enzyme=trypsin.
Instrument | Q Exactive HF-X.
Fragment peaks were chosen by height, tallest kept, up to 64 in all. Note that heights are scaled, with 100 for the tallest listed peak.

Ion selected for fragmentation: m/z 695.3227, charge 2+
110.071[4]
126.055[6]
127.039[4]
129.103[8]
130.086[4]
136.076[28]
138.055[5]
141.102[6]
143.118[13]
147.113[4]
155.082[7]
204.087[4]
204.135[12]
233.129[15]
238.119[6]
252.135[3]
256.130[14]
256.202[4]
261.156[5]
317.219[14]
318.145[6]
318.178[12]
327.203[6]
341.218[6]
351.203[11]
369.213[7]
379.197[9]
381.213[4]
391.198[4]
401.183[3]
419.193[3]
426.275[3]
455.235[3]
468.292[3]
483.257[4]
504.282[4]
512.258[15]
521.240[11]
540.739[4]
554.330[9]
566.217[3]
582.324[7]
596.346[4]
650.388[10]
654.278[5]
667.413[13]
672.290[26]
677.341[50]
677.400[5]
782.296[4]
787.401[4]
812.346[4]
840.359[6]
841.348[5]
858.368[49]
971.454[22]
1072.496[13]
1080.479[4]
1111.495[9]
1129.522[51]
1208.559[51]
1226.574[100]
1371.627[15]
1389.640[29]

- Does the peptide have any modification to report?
  Yes. Modification entry: carbamidomethylation on C7.

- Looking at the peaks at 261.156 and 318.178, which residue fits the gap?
  Gap of 57.022 observed, consistent with residue mass 57.021 for glycine (G).

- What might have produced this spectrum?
  1) YPGTLWC(+57.02)GHGNK | 0.99

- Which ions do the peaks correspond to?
  110.071 (immonium H) | 129.103 (y1-H2O) | 130.086 (y1-NH3) | 136.076 (immonium Y) | 147.113 (y1) | 155.082 (internal PG) | 233.129 (a2) | 238.119 (internal PGT-H2O) | 256.130 (internal PGT) | 261.156 (y2) | 318.145 (b3) | 318.178 (y3) | 369.213 (internal PGTL) | 391.198 (a4) | 401.183 (b4-H2O) | 419.193 (b4) | 455.235 (y4) | 512.258 (y5) | 672.290 (y6) | 841.348 (y7-NH3) | 858.368 (y7) | 971.454 (y8) | 1072.496 (y9) | 1129.522 (y10) | 1208.559 (y11-H2O) | 1226.574 (y11) | 1389.640 (precursor)

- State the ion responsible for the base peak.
  The signal at m/z 1226.574 corresponds to y11, namely the last 11 residues (PGTLWCGHGNK), charge 1+.

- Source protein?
  Phospholipase A2 (P00630), residues 36 to 47.

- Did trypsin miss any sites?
  Missed cleavages: none.

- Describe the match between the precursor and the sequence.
  Against the calculated m/z of 695.3221, the error is +0.9 ppm.